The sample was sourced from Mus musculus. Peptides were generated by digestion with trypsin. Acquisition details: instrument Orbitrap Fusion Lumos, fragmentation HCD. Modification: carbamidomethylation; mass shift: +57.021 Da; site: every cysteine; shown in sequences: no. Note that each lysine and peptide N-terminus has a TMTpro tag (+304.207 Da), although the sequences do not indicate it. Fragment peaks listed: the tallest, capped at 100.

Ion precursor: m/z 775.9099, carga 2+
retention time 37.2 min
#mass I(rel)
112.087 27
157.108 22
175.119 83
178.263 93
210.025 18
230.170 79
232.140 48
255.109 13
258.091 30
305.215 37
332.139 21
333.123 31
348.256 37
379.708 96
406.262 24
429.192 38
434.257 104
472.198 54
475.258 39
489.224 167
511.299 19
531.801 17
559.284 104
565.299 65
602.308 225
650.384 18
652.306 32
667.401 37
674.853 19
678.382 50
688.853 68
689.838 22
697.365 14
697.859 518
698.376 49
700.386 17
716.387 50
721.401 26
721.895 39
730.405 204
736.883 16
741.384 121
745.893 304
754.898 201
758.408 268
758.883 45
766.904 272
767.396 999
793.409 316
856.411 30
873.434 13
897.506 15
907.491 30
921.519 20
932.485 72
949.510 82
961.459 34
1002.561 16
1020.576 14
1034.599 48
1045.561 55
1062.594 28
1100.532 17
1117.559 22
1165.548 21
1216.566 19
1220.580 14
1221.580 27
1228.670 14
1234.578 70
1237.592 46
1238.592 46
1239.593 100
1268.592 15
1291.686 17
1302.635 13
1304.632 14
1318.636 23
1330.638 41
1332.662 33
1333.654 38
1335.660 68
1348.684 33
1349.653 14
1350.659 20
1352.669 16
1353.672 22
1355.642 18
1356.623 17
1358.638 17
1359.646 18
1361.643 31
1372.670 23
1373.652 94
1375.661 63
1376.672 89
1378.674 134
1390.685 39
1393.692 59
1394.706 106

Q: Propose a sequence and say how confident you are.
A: EMIDRIPCGR
How sure: 99%

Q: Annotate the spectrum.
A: p-17^2 (767.396) | b4 (793.409) | p-18^2 (766.904) | y6 (758.408) | y5 (602.308) | y4 (489.224) | y6-17 (741.384) | y9^2 (559.284) | b1 (434.257) | y6^2 (379.708) | y1 (175.119) | b5 (949.510) | b5-17 (932.485) | b9^2 (688.853) | b2 (565.299) | b6-17 (1045.561) | y4-17 (472.198) | b3 (678.382) | y2 (232.140) | a6 (1034.599) | b5^2 (475.258) | whole tag (305.215) | int. PC (258.091) | y7-17 (856.411) | b6 (1062.594) | imm(R-17) (112.087) | a1 (406.262) | y9 (1117.559) | y1-18 (157.108) | a5 (921.519) | a3 (650.384) | b6^2 (531.801) | y9-17 (1100.532) | y7 (873.434)

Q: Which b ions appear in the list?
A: b1, b2, b3, b4, b5, b6 and b9.

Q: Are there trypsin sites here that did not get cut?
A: The missed-cleavage count is 1, with no cut after R5.

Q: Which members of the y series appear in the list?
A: y1, y2, y4, y5, y6, y7 and y9.

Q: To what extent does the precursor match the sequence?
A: With a calculated m/z of 775.9088, the error comes to +1.5 ppm.